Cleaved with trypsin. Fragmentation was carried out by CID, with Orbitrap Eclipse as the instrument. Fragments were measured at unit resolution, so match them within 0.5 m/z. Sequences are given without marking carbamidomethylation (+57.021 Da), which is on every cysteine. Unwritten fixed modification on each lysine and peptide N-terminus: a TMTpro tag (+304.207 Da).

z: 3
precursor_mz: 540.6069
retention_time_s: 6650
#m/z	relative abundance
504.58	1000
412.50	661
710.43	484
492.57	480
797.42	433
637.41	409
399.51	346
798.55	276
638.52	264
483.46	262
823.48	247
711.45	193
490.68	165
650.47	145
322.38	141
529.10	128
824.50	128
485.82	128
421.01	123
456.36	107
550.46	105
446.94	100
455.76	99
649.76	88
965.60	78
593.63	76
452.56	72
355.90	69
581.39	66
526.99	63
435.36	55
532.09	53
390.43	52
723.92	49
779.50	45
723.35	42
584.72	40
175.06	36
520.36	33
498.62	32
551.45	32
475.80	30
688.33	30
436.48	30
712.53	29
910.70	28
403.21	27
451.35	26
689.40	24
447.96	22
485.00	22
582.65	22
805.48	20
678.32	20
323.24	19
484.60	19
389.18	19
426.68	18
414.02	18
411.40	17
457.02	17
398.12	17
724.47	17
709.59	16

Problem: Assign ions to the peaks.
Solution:
- y1, 175.06
- y2, 322.38
- y3, 435.36
- y4, 550.46
- y5, 637.41
- y6, 797.42
- y6^2+, 399.51
- y7^2+, 455.76
- y8^2+, 520.36
- b2, 581.39
- b3, 710.43
- b4, 823.48
- b4^2+, 412.50
- b5^2+, 492.57
- b8^2+, 649.76
- b9^2+, 723.35
- y7-18^2+, 446.94
- b5-18, 965.60
- b5-18^2+, 483.46
- b6-18^2+, 526.99
- y4 isotope, 551.45
- b3 isotope, 711.45
- y6 isotope, 798.55
- b4 isotope, 824.50

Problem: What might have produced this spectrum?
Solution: FEELCSDLFR
Estimated confidence: very high

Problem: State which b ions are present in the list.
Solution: b2, b3, b4, b5, b8 and b9.